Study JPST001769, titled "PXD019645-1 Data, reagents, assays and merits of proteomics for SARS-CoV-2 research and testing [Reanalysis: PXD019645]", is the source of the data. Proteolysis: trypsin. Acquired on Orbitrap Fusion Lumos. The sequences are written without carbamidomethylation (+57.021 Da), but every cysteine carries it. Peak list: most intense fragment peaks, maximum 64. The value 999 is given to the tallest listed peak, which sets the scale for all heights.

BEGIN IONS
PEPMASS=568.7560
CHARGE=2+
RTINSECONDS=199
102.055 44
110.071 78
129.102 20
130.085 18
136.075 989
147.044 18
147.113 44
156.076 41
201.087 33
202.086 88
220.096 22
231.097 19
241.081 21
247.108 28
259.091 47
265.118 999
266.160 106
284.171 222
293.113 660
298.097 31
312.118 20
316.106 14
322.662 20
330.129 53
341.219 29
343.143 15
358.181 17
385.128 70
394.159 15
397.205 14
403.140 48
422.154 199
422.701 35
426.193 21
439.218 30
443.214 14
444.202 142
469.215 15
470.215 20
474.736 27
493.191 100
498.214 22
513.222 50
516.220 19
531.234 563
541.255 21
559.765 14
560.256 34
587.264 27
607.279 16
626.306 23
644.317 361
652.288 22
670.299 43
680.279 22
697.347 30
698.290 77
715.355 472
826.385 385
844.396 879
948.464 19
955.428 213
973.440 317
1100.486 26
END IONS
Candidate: YEEAISCHK, 99%
Calculated monoisotopic mass: 1135.4968 Da | Error: +0.6 ppm | Bonds covered: 8 of 8 | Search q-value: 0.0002 | Residues whose order the peaks leave open: none
Ion assignments: y1 at 147.113, y2 at 284.171, y3 at 444.202, y4 at 531.234, y5 at 644.317, y5²⁺ at 322.662, y6 at 715.355, y6²⁺ at 358.181, y7 at 844.396, y7²⁺ at 422.701, y8 at 973.440, b2 at 293.113, b3 at 422.154, b4 at 493.191, y1-H2O at 129.102, y1-NH3 at 130.085, y2-H2O at 266.160, y3-H2O at 426.193, y4-H2O at 513.222, y5-H2O at 626.306, y6-H2O at 697.347, y7-H2O at 826.385, y8-H2O at 955.428, a2 at 265.118, a3 at 394.159, int EA at 201.087, int EE-CO at 231.097, int EE-H2O at 241.081, int EE at 259.091, int CH at 298.097, int EEA-H2O at 312.118, int EEA at 330.129, int SCH at 385.128, int EEAI at 443.214, int ISCH at 498.214, immonium E at 102.055, immonium H at 110.071, immonium Y at 136.075